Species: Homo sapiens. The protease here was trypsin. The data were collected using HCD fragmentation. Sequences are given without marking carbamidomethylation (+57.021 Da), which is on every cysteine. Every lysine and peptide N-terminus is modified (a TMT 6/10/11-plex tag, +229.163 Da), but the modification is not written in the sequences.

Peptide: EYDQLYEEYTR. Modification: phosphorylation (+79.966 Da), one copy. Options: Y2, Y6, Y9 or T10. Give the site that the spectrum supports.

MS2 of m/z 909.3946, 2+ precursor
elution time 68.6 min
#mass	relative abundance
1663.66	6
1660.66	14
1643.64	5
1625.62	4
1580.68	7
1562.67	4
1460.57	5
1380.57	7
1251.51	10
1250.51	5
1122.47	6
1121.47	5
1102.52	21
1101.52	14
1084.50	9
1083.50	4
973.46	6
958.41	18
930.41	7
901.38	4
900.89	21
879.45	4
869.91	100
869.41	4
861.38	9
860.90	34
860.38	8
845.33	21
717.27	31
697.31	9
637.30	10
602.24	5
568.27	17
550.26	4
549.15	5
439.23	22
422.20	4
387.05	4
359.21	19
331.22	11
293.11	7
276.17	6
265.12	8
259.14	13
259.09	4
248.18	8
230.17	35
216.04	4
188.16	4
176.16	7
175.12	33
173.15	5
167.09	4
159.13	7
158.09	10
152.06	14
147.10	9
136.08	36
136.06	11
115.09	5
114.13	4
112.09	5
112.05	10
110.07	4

b3 at 717.27, b4 at 845.33 and b5 at 958.41: consistent with Y2, not with Y6. Ion evidence (y3 at 439.23, b3 at 717.27 and b4 at 845.33) fits Y2, not Y9. Placement on Y2 fits y3 at 439.23, b3 at 717.27 and b4 at 845.33; placement on T10 does not. Assigned site Y2: EY(ph)DQLYEEYTR.

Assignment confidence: very high, 99%
Ion assignments:
mz,ion
112.09,imm. R-17
136.08,imm. Y
158.09,y1-17
175.12,y1
216.04,imm. Y(ph)
230.17,tag ion
259.09,int EE
259.14,y2-17
265.12,int YT
276.17,y2
293.11,int YE
331.22,a1
359.21,b1
422.20,y3-17
439.23,y3
550.26,y4-18
568.27,y4
602.24,b2
697.31,y5
717.27,b3
845.33,b4
860.38,y6
861.38,y6 isotope
930.41,a5
958.41,b5
973.46,y7
1083.50,y8-18
1101.52,y8
1121.47,b6
1122.47,b6 isotope
1250.51,b7